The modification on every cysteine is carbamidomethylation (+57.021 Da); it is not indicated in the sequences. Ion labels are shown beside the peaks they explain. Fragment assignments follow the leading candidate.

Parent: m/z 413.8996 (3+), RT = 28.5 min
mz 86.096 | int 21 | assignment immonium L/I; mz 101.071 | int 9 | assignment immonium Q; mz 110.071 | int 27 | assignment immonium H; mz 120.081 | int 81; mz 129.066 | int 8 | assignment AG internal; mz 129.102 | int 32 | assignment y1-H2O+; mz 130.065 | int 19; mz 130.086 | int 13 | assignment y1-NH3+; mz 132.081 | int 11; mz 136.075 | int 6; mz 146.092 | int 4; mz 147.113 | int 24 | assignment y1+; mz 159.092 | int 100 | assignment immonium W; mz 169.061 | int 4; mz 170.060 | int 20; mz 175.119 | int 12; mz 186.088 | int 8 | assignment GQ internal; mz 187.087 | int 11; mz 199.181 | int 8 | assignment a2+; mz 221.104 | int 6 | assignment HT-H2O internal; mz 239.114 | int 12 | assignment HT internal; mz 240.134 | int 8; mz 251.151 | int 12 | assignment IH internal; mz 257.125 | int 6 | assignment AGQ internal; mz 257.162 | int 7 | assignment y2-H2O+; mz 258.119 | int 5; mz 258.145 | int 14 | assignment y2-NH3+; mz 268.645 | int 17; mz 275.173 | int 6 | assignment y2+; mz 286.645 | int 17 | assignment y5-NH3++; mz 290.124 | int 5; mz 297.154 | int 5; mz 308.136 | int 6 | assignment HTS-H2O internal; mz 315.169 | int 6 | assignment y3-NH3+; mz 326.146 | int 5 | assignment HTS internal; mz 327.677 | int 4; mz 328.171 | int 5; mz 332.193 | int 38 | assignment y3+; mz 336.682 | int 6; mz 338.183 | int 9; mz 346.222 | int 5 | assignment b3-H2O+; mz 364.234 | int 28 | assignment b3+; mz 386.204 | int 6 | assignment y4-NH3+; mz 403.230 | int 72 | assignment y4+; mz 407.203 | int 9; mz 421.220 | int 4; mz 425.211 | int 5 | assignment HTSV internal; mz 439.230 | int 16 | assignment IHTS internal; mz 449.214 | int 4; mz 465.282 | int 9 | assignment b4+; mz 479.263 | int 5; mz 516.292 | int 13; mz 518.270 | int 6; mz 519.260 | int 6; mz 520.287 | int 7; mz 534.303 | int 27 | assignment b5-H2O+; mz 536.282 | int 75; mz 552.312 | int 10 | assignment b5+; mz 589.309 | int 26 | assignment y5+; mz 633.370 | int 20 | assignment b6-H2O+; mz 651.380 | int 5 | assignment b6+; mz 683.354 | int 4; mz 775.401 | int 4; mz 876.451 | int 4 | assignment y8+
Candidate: IIHTSVWAGQK (near certain, 99%)
Modifications: none; Elemental formula: C57H90N16O15; Calculated mass: 1238.6772 Da; Precursor mass error: -0.1 ppm; Matched intensity: 63%; From protein: Pre-mRNA processing splicing factor PRP8 (PRP8, A0A125YYU2); Location: 2023-2033; Measured neutral mass: 1238.677 Da; Residues whose order the peaks leave open: I1-H3

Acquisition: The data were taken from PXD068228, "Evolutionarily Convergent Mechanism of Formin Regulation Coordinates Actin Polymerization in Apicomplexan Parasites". The origin of the sample is Toxoplasma gondii ME49. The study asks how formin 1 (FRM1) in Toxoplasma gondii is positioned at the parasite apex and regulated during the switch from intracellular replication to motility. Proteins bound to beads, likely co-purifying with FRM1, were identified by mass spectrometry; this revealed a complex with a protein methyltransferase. Recorded for this sample: strain: ME49; extract: in-gel tryptic digest. Cleaved with trypsin. Analysis was carried out on Orbitrap Eclipse.